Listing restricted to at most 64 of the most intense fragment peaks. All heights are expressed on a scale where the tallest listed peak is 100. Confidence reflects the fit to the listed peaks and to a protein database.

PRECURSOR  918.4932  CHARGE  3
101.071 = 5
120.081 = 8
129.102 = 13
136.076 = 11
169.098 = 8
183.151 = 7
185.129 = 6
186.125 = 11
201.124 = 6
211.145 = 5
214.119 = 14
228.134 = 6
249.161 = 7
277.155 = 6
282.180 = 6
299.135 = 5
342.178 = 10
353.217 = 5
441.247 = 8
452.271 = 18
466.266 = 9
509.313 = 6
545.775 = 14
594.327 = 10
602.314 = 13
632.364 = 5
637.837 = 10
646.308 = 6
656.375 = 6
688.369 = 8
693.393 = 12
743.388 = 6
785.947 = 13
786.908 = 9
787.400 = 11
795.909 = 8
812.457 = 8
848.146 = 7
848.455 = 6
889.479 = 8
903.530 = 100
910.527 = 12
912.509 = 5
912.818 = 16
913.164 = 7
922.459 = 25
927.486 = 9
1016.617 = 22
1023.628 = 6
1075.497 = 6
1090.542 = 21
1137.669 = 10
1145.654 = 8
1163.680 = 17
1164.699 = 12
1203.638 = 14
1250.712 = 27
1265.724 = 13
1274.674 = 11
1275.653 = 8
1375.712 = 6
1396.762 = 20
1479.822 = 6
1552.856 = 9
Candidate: IYTKTDEAPALATQSFLPIVQAFTK
How sure: 0.90
Elemental formula: C128H201N29O38; Theoretical neutral mass: 2752.4687 Da; Error: -4.0 ppm; Backbone bonds with an ion: 13 of 24; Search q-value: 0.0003; Protein match: Isocitrate dehydrogenase [NADP] (Celly_0015, F0RFA8); Protein positions: 5-29; Precursor neutral mass: 2752.458 Da; Termini: one end was not made by the enzyme; Order not shown by the fragments: I1-Y2, T3-A8, P9-A10, P18-I19, A22-K25
Interpreted peaks:
101.071 = 5 immonium Q
120.081 = 8 immonium F
129.102 = 13 y1-H2O
136.076 = 11 immonium Y
169.098 = 8 internal AP
183.151 = 7 internal LP-CO
185.129 = 6 internal AL
186.125 = 11 unknown
201.124 = 6 unknown
211.145 = 5 internal LP
214.119 = 14 unknown
228.134 = 6 internal VQ
249.161 = 7 a2
277.155 = 6 b2
282.180 = 6 internal PAL
299.135 = 5 unknown
342.178 = 10 unknown
353.217 = 5 internal APAL
441.247 = 8 unknown
452.271 = 18 y8++
466.266 = 9 y4
509.313 = 6 unknown
545.775 = 14 b10++
594.327 = 10 y5
602.314 = 13 b11++
632.364 = 5 unknown
637.837 = 10 b12++
646.308 = 6 unknown
656.375 = 6 internal PIVQAF
688.369 = 8 b13++
693.393 = 12 y6
743.388 = 6 b14-H2O++
785.947 = 13 unknown
786.908 = 9 b15-H2O++
787.400 = 11 b15-NH3++
795.909 = 8 b15++
812.457 = 8 unknown
848.146 = 7 unknown
848.455 = 6 unknown
889.479 = 8 unknown
903.530 = 100 y8
910.527 = 12 unknown
912.509 = 5 precursor-H2O+++
912.818 = 16 precursor-NH3+++
913.164 = 7 unknown
922.459 = 25 b8
927.486 = 9 unknown
1016.617 = 22 y9
1023.628 = 6 unknown
1075.497 = 6 unknown
1090.542 = 21 b10
1137.669 = 10 unknown
1145.654 = 8 y10-H2O
1163.680 = 17 y10
1164.699 = 12 unknown
1203.638 = 14 b11
1250.712 = 27 y11
1265.724 = 13 unknown
1274.674 = 11 b12
1275.653 = 8 unknown
1375.712 = 6 b13
1396.762 = 20 unknown
1479.822 = 6 y13
1552.856 = 9 unknown

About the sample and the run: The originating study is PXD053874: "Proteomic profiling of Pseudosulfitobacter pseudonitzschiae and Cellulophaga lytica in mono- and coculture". The study covers Cellulophaga lytica and Pseudosulfitobacter pseudonitzschiae. Experimental condition: material: cells from agar colonies; medium: RMAR agar (1.2% agar). Digestion of the proteins employed trypsin. Instrument: Orbitrap Exploris 480, HCD.